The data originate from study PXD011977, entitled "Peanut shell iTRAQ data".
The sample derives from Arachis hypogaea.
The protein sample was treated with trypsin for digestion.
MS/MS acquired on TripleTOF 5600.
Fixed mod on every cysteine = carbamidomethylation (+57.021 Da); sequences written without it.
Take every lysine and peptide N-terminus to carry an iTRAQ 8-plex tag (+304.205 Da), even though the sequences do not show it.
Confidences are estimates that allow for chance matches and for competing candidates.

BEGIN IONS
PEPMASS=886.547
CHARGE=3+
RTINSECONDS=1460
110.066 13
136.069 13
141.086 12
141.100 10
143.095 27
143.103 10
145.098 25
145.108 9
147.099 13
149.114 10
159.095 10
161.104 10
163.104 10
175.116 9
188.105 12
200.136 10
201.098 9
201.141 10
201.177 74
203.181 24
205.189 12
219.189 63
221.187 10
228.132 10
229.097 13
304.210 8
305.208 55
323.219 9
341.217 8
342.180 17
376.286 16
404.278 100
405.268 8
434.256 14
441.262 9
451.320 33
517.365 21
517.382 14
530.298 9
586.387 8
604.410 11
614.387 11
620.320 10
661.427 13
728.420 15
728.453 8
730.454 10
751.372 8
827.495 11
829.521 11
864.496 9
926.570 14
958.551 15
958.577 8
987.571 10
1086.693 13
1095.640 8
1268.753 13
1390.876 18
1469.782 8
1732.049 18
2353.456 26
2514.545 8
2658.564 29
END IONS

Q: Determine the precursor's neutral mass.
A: 2656.619 Da, i.e. (m/z − 1.00728) × 3.

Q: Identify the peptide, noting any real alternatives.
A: VISGPAEKPMIVVNYK - confident

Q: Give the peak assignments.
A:
404.28 b1
451.32 y1
517.37 b2
1390.88 b8
1732.05 b11
376.29 a1
958.55 b7
728.42 y3
926.57 y5
661.43 b4
604.41 b3
614.39 y2
827.50 y4
829.52 b6
586.39 b3-H2O
1095.64 b15-NH3(2+)